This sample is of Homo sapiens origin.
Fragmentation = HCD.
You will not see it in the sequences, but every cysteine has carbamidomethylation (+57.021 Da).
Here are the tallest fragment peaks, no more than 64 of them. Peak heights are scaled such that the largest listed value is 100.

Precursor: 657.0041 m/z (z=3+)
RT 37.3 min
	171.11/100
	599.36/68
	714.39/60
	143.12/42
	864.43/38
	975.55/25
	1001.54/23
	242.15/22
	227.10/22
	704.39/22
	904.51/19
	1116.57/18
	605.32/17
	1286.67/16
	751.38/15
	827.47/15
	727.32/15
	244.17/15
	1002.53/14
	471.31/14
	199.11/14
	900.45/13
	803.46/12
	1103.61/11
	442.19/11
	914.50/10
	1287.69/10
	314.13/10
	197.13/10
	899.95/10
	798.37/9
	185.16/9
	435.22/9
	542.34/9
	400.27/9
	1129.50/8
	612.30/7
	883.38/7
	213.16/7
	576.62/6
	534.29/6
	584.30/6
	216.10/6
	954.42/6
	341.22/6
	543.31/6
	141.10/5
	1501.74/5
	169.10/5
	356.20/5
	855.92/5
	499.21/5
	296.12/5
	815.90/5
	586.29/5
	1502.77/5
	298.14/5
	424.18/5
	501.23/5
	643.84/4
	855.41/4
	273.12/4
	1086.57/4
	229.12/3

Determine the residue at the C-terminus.
Lysine, i.e. K.

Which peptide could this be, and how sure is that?
VAAPESQGLDSSLDGAARPK (near certain)

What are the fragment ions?
141.10 [int. AP-CO] | 143.12 [a2] | 169.10 [int. AP] | 171.11 [b2] | 199.11 [int. PE-CO] | 216.10 [int. SQ] | 227.10 [int. PE] | 229.12 [int. LD] | 242.15 [b3] | 244.17 [y2] | 273.12 [int. SQG] | 296.12 [int. PES-H2O] | 298.14 [int. APE] | 314.13 [int. PES] | 356.20 [int. GAAR] | 400.27 [y3] | 442.19 [int. PESQ] | 471.31 [y4] | 499.21 [int. PESQG] | 542.34 [y5] | 576.62 [y17+++] | 599.36 [y6] | 612.30 [int. PESQGL] | 643.84 [y13++] | 714.39 [y7] | 751.38 [y15++] | 815.90 [y16++] | 827.47 [y8] | 855.92 [y17-NH3++] | 864.43 [y17++] | 899.95 [y18++] | 900.45 [y18++ isotope] | 914.50 [y9] | 1001.54 [y10] | 1116.57 [y11] | 1286.67 [y13]